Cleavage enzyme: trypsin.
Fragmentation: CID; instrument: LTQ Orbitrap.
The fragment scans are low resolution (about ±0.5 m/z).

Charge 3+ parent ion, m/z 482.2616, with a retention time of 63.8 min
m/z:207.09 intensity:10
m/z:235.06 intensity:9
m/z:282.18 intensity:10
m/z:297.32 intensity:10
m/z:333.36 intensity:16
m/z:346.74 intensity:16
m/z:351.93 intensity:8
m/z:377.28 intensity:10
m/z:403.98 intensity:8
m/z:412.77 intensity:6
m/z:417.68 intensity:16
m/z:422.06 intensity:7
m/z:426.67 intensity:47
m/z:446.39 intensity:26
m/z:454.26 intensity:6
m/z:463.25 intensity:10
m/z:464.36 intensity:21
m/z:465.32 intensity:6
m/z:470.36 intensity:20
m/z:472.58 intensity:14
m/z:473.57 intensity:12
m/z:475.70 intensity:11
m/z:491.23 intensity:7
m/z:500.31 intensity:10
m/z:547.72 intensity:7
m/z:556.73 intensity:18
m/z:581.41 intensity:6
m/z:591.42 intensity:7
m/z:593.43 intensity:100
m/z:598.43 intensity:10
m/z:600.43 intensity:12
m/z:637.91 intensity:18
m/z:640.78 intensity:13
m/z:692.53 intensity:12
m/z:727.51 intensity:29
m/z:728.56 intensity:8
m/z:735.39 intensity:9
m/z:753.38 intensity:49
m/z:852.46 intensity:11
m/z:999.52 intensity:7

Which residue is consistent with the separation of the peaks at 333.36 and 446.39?
Delta = 113.03; match: leucine or isoleucine (L/I) (residue mass 113.08).

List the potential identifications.
* PALPDSGDVFISVK - high, 99%

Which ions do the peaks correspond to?
333.36  y3
446.39  y4
593.43  y5
297.32  y5++
692.53  y6
346.74  y6++
282.18  b3
581.41  b6
753.38  b8
377.28  b8++
852.46  b9
426.67  b9++
999.52  b10
500.31  b10++
556.73  b11++
600.43  b12++
735.39  b8-H2O
491.23  b10-H2O++
547.72  b11-H2O++
591.42  b12-H2O++

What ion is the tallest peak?
mz=593.43; ion=y5; description=the last 5 residues (FISVK), charge 1+

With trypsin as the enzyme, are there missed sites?
The peptide contains none.

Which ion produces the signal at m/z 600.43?
Identity of m/z 600.43: b12++ - the first 12 residues (PALPDSGDVFIS), charge 2+.

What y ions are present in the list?
y3, y4, y5 and y6.